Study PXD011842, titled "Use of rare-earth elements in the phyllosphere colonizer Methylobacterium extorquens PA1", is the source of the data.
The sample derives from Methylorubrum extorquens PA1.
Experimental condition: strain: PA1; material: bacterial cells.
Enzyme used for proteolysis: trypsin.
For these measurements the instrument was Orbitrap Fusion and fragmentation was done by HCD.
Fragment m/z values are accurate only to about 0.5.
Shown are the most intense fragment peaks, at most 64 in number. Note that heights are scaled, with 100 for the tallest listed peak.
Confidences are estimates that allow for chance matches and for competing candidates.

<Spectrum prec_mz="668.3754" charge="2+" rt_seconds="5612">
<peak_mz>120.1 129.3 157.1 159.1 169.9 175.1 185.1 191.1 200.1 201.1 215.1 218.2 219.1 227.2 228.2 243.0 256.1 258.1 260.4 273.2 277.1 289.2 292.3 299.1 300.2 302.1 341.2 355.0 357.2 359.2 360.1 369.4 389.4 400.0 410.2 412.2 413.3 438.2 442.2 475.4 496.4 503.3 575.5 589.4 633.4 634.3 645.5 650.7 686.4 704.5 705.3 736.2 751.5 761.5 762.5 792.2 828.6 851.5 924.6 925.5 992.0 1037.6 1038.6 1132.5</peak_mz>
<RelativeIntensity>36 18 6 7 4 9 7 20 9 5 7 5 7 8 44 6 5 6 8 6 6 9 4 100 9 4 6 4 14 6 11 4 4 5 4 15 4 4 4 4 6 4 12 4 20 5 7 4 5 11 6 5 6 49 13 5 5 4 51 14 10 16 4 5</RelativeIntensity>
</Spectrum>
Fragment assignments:
175.1: y1 +R
633.4: y5
704.5: y6 +A
761.5: y7 +G
924.6: y8 +Y
1037.6: y9 +I
228.2: b2 +(+43.01)-AL
299.1: b3 +A
412.2: b4 +I
575.5: b5 +Y
157.1: y1-H2O
200.1: a2
413.3: b4 iso1
634.3: y5 iso1
705.3: y6 iso1
762.5: y7 iso1
925.5: y8 iso1
1038.6: y9 iso1
First choice: (+43.01)-ALAIYGAPVYVR - 85%; else anything else - 15%
Formula: C63H98N16O16
Monoisotopic mass: 1334.7347 Da
Mass error: +1.2 ppm
Share of listed intensity explained: 54%
Bonds covered: 7 of 11
Observed mass: 1334.736 Da